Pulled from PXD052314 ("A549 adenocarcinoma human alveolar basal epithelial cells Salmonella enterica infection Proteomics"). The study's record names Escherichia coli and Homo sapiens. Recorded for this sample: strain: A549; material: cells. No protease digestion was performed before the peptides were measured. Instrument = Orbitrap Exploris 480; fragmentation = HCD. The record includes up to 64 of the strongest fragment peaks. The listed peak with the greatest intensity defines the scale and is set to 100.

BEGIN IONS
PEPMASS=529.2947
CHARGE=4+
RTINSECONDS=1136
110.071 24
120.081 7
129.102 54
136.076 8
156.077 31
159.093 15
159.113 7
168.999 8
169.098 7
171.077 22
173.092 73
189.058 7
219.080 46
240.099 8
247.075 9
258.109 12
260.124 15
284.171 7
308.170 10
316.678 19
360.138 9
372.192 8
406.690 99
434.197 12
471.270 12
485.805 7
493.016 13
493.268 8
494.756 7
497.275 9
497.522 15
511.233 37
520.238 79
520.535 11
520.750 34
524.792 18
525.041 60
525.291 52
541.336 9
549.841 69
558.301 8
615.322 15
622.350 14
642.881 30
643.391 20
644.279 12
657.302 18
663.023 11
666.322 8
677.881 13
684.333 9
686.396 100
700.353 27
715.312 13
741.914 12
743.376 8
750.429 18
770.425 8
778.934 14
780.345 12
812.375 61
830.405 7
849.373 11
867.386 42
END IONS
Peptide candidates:
* RKGESGQSWPRLTKERAK [strong]
Elemental formula: C90H152N32O27
Calculated mass: 2113.1505 Da
Precursor error: -0.4 ppm
Backbone bonds with an ion: 6 of 17
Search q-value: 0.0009
Protein: Prostaglandin E synthase 3 (PTGES3, Q15185)
Position in protein: 78-95
Protein's organism: Homo sapiens
Precursor neutral mass: 2113.150 Da
Order not shown by the fragments: R1-E4, P10-K18
Identified fragments:
mz,ion
129.102,y1-18
159.093,W immonium
308.170,b6(2+)
372.192,b7(2+)
471.270,b4
524.792,p-18(4+)
525.041,p-17(4+)
525.291,p-17(4+) 13C
541.336,y9-17(2+)
549.841,y9(2+)
558.301,b5
615.322,b6
642.881,y10(2+)
677.881,y11-17(2+)
686.396,y11(2+)
741.914,y12-17(2+)
743.376,b7
750.429,y12(2+)
770.425,y13-17(2+)
778.934,y13(2+)
830.405,b8